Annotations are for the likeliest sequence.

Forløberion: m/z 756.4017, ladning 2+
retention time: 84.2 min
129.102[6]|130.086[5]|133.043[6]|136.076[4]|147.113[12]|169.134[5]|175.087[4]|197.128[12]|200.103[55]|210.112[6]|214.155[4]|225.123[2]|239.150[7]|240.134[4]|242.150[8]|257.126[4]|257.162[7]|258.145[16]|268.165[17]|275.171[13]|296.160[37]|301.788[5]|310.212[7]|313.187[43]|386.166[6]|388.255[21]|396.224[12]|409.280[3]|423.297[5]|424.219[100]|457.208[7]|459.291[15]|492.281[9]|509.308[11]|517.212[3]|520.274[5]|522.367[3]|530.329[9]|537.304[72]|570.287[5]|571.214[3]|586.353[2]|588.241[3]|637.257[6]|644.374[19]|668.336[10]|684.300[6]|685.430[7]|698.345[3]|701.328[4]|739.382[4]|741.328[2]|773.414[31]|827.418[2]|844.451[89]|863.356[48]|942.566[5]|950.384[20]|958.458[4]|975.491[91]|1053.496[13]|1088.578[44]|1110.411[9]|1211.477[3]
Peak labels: 129.102 = y1-H2O, 130.086 = y1-NH3, 147.113 = y1, 197.128 = a2, 200.103 = int AQ, 214.155 = int QL-CO, 225.123 = b2, 242.150 = int QL, 257.126 = int NAA, 257.162 = y2-H2O, 258.145 = y2-NH3, 268.165 = a3, 275.171 = y2, 296.160 = b3, 313.187 = int LAQ, 386.166 = int AENA, 388.255 = y3, 396.224 = a4, 424.219 = b4, 459.291 = y4, 509.308 = a5, 520.274 = b5-NH3, 530.329 = y5, 537.304 = b5, 644.374 = y6, 739.382 = b7, 773.414 = y7, 827.418 = y8-NH3, 844.451 = y8, 958.458 = y9-NH3, 975.491 = y9, 1053.496 = b10, 1088.578 = y10
Top hit: [-17.0265]-QLAQLMAENAALQK [confident, 99%]
Modifications: cyclisation to pyroglutamate on the N-terminus; Molecular formula: C65H110N18O21S; Explained intensity: 79%; Bond coverage: 12 of 13; Source protein: WW domain-containing protein (SMACR_12886, A0A8S8ZYV8); Organism: Sordaria macrospora; Observed mass: 1510.789 Da
Probably mixed in: VPVLIYLSGLTC[+57.0215]SPENC[+57.0215]SEK [z=3] - 409.280 = b4, 522.367 = b5, 637.257 = y5, 685.430 = b6, 863.356 = y7, 942.566 = b9, 950.384 = y8, 1110.411 = y9

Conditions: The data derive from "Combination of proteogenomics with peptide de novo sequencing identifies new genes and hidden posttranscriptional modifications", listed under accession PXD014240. Species of origin: Sordaria macrospora. Experimental condition: strain: R19027 (wild type); genotype: wild type; genome: PRJNA391581; material: mycelium; time: 7 days; medium: BMM liquid medium; method: trypsin digestion, pH 8. Peptides were produced with trypsin as the protease.